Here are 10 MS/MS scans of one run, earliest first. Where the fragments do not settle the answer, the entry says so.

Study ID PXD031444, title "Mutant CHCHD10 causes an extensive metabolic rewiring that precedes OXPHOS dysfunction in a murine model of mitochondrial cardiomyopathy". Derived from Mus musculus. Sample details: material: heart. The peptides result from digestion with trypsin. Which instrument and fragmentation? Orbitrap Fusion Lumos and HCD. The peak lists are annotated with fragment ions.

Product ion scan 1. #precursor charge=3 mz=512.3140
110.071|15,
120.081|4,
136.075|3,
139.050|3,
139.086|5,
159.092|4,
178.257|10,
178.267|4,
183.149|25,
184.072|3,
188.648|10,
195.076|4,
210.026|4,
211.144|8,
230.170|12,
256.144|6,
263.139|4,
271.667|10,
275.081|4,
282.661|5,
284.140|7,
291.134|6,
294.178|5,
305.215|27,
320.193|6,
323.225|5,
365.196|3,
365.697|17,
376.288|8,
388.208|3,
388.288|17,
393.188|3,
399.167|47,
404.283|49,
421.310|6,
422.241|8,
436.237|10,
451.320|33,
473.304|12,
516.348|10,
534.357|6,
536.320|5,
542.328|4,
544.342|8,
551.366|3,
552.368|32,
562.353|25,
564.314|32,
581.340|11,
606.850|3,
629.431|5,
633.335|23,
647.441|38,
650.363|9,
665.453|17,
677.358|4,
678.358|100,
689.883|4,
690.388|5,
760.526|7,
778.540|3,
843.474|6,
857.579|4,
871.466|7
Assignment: no peptide assigned

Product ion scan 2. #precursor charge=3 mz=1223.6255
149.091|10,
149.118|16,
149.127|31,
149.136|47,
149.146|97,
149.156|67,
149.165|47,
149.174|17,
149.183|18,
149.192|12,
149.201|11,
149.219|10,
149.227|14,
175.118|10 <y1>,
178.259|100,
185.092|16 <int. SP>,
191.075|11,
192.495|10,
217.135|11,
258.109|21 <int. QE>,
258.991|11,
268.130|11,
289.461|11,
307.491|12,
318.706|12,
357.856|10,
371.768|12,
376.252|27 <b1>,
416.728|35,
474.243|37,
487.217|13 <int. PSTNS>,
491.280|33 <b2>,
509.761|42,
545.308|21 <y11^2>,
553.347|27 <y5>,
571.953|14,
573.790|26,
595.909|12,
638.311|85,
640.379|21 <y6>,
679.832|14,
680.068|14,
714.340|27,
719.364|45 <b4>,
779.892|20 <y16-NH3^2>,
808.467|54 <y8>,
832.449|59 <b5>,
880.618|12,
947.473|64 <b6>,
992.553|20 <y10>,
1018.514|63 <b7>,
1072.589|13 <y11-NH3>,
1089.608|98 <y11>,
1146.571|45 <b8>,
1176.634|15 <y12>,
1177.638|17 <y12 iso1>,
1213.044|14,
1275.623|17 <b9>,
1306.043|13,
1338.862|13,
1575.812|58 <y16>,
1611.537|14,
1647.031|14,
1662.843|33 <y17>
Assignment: [+304.2071]-AN[+0.9840]NNIDAQETSIMISVSPSTNSPP[+15.9949]APASPAPIR (confidence 0.90)

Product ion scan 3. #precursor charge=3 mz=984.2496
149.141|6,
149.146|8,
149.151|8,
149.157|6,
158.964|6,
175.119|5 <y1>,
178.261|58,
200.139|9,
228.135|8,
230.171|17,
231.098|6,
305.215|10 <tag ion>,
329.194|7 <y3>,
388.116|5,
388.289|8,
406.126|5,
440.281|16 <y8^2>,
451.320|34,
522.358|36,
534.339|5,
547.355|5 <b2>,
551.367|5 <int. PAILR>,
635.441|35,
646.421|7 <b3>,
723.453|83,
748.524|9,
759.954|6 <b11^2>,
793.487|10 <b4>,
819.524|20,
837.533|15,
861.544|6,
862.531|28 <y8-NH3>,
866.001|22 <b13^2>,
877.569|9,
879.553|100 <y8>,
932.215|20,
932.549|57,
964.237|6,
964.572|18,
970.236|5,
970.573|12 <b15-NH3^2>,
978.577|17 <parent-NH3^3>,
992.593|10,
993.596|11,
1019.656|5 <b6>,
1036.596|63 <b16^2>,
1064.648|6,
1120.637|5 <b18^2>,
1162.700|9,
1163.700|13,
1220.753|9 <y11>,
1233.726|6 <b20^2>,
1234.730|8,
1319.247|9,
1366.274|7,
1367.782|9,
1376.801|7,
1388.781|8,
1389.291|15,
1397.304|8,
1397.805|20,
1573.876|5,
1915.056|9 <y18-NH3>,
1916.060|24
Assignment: [+304.2071]-KNVFIIGATNRPDIIDPAILRPGR (confidence 0.60) / K[+304.2071]NVFIIGATNRPDIIDPAILRPGR (confidence 0.30)

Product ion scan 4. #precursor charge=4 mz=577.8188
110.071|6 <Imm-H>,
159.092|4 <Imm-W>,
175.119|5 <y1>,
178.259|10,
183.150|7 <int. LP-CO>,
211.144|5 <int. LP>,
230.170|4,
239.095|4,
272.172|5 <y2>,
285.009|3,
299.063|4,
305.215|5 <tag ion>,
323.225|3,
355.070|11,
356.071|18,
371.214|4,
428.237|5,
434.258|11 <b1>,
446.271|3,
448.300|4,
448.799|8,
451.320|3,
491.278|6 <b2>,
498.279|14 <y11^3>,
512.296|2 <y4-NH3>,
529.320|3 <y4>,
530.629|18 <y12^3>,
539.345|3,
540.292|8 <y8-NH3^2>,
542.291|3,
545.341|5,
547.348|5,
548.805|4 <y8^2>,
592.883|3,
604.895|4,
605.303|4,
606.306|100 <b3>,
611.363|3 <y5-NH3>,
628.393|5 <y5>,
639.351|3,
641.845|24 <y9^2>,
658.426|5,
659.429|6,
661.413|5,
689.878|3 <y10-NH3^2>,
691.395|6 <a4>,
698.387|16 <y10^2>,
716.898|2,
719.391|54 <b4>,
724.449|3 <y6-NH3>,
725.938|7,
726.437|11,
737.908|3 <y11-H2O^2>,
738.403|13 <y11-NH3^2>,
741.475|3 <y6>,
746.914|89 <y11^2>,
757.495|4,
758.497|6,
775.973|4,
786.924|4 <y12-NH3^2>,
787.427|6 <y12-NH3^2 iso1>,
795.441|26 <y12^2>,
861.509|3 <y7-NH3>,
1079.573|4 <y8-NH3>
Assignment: [+304.2071]-EGDLPPLWW[+31.9898]HIVTRPR (confidence 0.90)

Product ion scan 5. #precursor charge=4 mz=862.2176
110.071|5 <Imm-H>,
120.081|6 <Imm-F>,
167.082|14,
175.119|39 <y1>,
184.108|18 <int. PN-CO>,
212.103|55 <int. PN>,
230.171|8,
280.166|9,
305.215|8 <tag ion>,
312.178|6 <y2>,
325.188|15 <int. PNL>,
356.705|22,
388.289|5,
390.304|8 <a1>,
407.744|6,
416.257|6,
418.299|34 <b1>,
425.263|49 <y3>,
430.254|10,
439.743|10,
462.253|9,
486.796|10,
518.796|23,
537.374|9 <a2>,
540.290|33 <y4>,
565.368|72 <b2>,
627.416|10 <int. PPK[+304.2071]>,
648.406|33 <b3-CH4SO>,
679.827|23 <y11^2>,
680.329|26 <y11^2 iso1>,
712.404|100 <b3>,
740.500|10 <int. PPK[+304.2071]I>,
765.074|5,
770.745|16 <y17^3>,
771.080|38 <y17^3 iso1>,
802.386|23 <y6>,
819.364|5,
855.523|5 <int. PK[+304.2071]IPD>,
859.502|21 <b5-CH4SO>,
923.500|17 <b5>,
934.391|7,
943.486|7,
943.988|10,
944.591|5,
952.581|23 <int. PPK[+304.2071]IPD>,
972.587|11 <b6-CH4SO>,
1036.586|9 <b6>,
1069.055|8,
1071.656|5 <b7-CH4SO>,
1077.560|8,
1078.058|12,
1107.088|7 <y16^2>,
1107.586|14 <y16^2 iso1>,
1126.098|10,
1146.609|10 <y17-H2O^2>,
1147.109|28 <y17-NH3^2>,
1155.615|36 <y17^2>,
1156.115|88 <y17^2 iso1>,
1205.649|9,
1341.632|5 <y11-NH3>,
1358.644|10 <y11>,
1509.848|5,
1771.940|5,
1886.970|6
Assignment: [+304.2071]-LFM[+15.9949]PNLVPPK[+304.2071]IPDGERVDFDDIHR via the M+1 peak (confidence 0.70) / none of these (confidence 0.30)

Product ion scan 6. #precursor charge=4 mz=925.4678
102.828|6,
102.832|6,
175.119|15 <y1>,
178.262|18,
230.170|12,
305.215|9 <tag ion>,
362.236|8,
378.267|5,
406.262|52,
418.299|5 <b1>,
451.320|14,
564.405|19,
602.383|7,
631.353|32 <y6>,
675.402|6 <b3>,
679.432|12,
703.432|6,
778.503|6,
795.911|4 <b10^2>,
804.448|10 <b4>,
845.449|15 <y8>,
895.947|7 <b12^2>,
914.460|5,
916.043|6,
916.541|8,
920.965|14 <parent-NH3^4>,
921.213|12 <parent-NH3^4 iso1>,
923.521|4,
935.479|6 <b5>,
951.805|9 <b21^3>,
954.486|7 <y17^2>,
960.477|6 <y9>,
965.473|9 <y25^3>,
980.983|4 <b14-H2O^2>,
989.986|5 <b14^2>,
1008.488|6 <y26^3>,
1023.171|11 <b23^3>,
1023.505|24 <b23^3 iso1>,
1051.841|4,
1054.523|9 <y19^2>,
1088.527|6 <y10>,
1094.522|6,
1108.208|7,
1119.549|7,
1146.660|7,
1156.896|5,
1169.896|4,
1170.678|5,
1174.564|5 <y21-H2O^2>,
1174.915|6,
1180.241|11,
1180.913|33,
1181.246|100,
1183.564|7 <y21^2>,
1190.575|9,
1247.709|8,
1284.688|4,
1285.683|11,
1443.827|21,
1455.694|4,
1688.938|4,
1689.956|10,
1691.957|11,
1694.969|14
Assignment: [+304.2071]-LQEEMLQREEAESTLQSFRQDVDNASLAR via the M+1 peak (confidence 0.90)

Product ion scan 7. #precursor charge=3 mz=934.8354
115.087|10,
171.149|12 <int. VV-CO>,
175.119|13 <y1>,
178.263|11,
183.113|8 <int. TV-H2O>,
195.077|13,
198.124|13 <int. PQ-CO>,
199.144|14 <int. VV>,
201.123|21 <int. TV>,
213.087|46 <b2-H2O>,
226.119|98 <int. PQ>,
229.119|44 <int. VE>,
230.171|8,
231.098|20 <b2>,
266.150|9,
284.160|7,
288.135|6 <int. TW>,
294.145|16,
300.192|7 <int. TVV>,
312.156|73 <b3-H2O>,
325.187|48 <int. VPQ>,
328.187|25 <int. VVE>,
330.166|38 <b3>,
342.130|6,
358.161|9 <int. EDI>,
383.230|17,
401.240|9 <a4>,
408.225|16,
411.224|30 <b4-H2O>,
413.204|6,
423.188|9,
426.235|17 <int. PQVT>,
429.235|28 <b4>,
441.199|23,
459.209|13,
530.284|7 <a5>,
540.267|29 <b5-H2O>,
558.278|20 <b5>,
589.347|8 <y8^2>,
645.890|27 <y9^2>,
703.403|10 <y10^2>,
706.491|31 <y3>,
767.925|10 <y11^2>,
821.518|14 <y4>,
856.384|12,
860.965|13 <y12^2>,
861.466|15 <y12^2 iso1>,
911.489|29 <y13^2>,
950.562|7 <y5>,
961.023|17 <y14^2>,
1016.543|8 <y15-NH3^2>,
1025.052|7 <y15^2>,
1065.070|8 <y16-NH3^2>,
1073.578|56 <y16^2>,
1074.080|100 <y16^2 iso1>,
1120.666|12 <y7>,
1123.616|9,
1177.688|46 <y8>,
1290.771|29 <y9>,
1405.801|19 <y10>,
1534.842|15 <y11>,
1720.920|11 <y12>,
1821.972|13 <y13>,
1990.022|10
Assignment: ETVVEVPQVTWEDIGGLEDVK[+304.2071]R (confidence 0.99)

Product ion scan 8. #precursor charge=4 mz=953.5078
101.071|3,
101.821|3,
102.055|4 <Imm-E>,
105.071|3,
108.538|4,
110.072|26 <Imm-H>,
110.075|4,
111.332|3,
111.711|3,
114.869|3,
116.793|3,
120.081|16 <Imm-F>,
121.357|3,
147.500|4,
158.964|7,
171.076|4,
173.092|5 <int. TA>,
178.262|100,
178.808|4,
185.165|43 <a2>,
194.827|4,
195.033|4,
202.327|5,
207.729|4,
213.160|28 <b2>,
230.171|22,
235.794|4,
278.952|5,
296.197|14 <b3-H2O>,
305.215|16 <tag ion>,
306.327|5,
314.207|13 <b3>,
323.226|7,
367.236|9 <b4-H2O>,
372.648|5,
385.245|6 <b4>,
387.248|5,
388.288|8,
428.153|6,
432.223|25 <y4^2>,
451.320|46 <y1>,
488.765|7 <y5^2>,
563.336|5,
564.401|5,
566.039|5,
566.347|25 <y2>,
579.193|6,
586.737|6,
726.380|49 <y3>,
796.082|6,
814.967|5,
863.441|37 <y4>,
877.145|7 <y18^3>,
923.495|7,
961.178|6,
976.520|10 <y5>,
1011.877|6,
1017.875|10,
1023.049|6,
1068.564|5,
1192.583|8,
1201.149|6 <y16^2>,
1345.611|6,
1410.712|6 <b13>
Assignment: VITAFNDGLNHLDSLK[+304.2071]GTFASLSELHC[+57.0215]DK[+304.2071] (confidence 0.90)

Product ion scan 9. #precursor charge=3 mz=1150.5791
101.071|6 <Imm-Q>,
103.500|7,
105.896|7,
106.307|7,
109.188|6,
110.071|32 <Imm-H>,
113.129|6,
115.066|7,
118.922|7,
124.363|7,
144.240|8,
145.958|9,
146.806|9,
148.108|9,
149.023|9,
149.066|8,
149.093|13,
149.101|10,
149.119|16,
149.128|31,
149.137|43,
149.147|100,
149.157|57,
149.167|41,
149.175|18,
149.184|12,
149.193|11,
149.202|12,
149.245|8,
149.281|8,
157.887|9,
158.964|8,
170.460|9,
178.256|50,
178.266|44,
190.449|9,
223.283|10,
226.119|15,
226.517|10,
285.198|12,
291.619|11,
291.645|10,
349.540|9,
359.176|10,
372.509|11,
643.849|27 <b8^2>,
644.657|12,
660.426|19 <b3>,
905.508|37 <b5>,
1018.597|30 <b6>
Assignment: [+304.2071]-LLEMNLMHAPQVADAILGNQM[+15.9949]FTHYDR via the M+1 peak (confidence 0.40) / [+304.2071]-LLEMNLMHAPQVADAILGNQMFTH[+15.9949]YDR via the M+1 peak (confidence 0.05) / none of these (confidence 0.55)

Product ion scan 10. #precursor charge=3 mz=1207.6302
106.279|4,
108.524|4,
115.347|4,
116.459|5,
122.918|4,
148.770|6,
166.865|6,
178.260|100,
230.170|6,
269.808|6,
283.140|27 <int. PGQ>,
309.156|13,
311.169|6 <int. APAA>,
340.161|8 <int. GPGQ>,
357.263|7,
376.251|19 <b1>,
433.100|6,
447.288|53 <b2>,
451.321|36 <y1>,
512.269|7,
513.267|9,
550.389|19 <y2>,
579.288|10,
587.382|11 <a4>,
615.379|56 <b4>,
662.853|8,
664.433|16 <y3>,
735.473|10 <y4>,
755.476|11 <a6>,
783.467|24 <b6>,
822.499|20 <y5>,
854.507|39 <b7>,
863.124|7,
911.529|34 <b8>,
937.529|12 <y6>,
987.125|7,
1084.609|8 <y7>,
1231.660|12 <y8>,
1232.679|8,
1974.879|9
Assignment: [+304.2071]-AAPAPAAGPGQMSFTFASPTQVFFDSANVK[+304.2071] (confidence 0.90)